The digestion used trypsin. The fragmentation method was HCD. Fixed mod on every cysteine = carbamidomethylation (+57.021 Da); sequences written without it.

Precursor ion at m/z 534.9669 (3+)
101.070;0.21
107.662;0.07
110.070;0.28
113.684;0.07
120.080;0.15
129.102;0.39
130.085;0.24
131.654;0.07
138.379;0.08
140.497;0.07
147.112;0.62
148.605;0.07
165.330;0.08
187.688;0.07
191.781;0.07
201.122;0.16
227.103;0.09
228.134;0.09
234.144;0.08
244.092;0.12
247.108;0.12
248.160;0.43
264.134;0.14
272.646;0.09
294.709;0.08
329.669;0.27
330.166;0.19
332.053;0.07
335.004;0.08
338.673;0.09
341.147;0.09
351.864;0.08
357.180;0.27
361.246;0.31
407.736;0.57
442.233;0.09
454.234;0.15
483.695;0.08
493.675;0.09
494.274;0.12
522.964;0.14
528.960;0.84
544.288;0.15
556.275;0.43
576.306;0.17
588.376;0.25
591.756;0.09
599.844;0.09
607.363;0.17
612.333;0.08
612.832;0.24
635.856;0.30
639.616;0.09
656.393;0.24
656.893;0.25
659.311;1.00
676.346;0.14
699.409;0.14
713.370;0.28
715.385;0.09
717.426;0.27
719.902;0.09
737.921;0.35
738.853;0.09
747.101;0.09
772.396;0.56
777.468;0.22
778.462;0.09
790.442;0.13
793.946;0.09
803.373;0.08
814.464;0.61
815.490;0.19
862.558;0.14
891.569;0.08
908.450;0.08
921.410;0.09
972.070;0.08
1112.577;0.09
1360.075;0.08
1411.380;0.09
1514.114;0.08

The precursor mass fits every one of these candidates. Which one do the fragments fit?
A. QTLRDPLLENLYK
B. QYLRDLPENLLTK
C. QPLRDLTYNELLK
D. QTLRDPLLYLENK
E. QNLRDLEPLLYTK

B, QYLRDLPENLLTK. Matches among the b and y ions: 2 for A, 12 for B, 4 for C, 2 for D and 3 for E.

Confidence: 99%
Ions assigned: y(1) (147.11) | y(2) (248.16) | y(3) (361.25) | y(5) (588.38) | y(6) (717.43) | y(7) (814.46) | y(7)++ (407.74) | y(10)++ (599.84) | y(11)++ (656.39) | y(12)++ (737.92) | b(5) (676.35) | b(5)++ (338.67) | y(1)-H2O (129.10) | y(1)-NH3 (130.09) | y(6)-H2O (699.41) | b(4)-NH3 (544.29) | b(4)-NH3++ (272.65) | b(5)-NH3 (659.31) | b(5)-H2O++ (329.67) | b(5)-NH3++ (330.17) | b(6)-NH3 (772.40) | b(9)-H2O++ (556.28) | b(10)-H2O++ (612.83) | b(12)-H2O++ (719.90) | a(1) (101.07) | a(2) (264.13) | precursor-H2O+++ (528.96) | int PE (227.10) | int NL (228.13) | int EN (244.09) | int PEN (341.15) | int ENL (357.18) | int LPEN (454.23) | y(11)++ isotope (656.89)